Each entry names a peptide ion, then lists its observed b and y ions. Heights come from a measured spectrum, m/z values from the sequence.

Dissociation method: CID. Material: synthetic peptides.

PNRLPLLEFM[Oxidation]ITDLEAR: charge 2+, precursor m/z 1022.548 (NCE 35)
368.204 6 b3
375.199 2 y3
467.279 3 b8++
481.288 11 b4
488.283 100 y4
540.814 2 b9++
556.276 2 y9++
578.341 4 b5
603.310 6 y5
614.331 5 b10++
677.340 3 y11++
691.425 6 b6
704.357 7 y6
721.397 19 b12++
778.911 7 b13++
782.408 8 y13++
804.509 11 b7
817.441 8 y7
835.453 4 b14++
917.001 20 y15++
933.552 41 b8
935.493 13 b16++
964.477 11 y8
1080.620 6 b9
1111.545 21 y9
1227.655 5 b10
1240.588 7 y10
1340.740 1 b11
1353.672 4 y11
1441.787 4 b12
1466.756 1 y12
1556.814 68 b13
1563.809 15 y13
1669.898 3 b14
1676.893 9 y14
1798.941 20 b15
1869.978 6 b16

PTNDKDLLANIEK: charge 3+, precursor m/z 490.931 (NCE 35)
147.113 2 y1
195.123 1 y3++
199.108 7 b2
252.145 1 y4++
276.155 3 y2
278.640 1 b5++
287.663 2 y5++
313.151 2 b3
336.153 12 b6++
344.205 5 y6++
389.239 4 y3
392.695 19 b7++
400.747 3 y7++
428.178 12 b4
449.237 19 b8++
458.261 2 y8++
503.282 15 y4
522.308 4 y9++
541.777 4 b10++
556.273 12 b5
574.320 75 y5
579.822 4 y10++
598.320 4 b11++
636.843 55 y11++
662.841 6 b12++
671.299 12 b6
687.367 100 y12++
687.404 100 y6
784.384 8 b7
800.488 11 y7
897.468 3 b8
915.515 6 y8
968.505 2 b9
1043.609 1 y9
1082.548 1 b10
1158.636 1 y10
1195.632 1 b11

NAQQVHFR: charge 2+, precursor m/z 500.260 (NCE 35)
175.119 9 y1
186.087 10 b2
314.146 21 b3
322.187 54 y2
343.690 1 y5++
407.720 37 y6++
413.204 4 b7++
442.204 16 b4
443.238 56 y7++
459.246 100 y3
541.273 20 b5
558.315 60 y4
678.332 35 b6
686.373 86 y5
814.432 50 y6
825.400 16 b7
885.469 1 y7